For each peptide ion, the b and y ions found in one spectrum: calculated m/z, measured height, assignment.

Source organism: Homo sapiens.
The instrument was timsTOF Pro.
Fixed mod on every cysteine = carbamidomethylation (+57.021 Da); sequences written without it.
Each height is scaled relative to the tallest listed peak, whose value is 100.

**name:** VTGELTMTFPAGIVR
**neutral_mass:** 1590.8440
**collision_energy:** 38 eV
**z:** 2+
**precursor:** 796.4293
# m/z|Intensity|Annotation
387.19|43|b4
500.27|100|b5
515.33|62|y5
601.32|88|b6
612.38|99|y6
732.36|63|b7
759.45|25|y7
833.41|69|b8
860.50|37|y8
991.54|45|y9
1092.59|63|y10
1205.67|51|y11

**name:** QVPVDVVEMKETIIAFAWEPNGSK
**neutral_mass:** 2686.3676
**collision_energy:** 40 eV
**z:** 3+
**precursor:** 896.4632
# m/z|Intensity|Annotation
502.26|100|y5
518.25|92|y9++
539.28|70|b5
631.30|53|y6
638.35|49|b6
678.35|86|b12++
737.42|47|b7
791.43|56|b14++
817.38|81|y7
888.42|81|y8
1025.52|80|y18++
1035.49|59|y9
1106.53|62|y10
1230.63|72|y22++

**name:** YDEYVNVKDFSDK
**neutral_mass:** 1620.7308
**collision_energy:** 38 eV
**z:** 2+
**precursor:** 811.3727
# m/z|Intensity|Annotation
349.17|77|y3
408.14|84|b3
496.24|53|y4
571.20|57|b4
670.27|43|b5
739.36|43|y6
784.31|52|b6
838.43|28|y7
883.38|7|b7
952.47|100|y8
1051.54|37|y9
1343.65|31|y11

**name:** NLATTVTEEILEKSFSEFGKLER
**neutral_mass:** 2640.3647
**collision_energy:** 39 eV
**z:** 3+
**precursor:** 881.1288
# m/z|Intensity|Annotation
228.13|69|b2
400.22|45|b4
483.26|68|y8++
600.34|92|b6
602.36|47|y5
664.35|55|y11++
765.41|69|b14++
878.47|44|y7
906.48|55|y15++
959.47|57|b9
965.51|55|y8
971.00|66|y16++
1021.53|80|y17++
1049.02|66|b19++
1071.06|57|y18++
1121.58|50|y19++
1172.11|100|y20++
1207.63|69|y21++
1264.17|79|y22++

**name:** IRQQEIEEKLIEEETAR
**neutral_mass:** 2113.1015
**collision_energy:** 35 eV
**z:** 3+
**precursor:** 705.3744
# m/z|Intensity|Annotation
476.25|24|y4
526.31|50|b4
544.80|100|y9++
577.81|81|b9++
605.29|92|y5
634.35|70|b10++
655.35|68|b5
690.90|88|b11++
730.39|71|y12++
734.33|72|y6
768.44|54|b6
847.42|71|y7
884.46|64|b14++
897.48|35|b7
960.50|15|y8
1026.52|37|b8
1088.59|68|y9
1217.64|56|y10
1346.68|57|y11

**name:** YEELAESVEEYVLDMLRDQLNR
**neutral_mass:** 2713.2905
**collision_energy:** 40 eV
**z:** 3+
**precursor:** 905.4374
# m/z|Intensity|Annotation
422.16|58|b3
530.30|100|y4
580.80|45|y9++
735.32|68|b6
822.35|46|b7
946.98|62|y15++
990.50|62|y16++
1055.02|76|y17++
1090.54|49|y18++
1147.08|81|y19++
1211.60|98|y20++

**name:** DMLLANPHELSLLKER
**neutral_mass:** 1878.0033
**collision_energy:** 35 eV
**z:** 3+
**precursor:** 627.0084
# m/z|Intensity|Annotation
247.07|67|b2
360.16|39|b3
432.26|50|y3
545.34|57|y4
562.82|78|y9++
611.35|100|y10++
658.32|40|b6
658.42|48|y5
668.37|61|y11++
703.89|77|y12++
745.46|56|y6
760.43|59|y13++
816.98|80|y14++
858.54|34|y7
987.58|83|y8
1124.64|30|y9
1221.69|27|y10
1406.78|10|y12

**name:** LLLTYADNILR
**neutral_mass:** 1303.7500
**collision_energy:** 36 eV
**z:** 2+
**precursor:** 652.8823
# m/z|Intensity|Annotation
227.18|47|b2
340.26|65|b3
441.31|40|b4
515.33|38|y4
630.36|53|y5
701.39|100|y6
864.46|63|y7
965.51|80|y8
1078.59|45|y9
1191.67|30|y10

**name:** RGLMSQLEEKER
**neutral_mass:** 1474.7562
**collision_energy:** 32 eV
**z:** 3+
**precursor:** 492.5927
# m/z|Intensity|Annotation
327.21|37|b3
432.26|57|y3
458.25|38|b4
545.29|87|b5
561.30|39|y4
673.35|79|b6
690.34|100|y5
803.43|29|y6
1018.52|56|y8

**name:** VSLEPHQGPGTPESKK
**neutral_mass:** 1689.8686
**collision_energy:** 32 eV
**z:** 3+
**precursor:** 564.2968
# m/z|Intensity|Annotation
362.24|55|y3
583.30|100|y11++
588.34|49|y5
631.83|63|y12++
689.38|30|y6
752.89|45|y14++
772.89|84|b15++
791.40|44|b7
843.46|27|y8
900.48|51|y9
1028.54|50|y10
1103.55|72|b11
1262.65|38|y12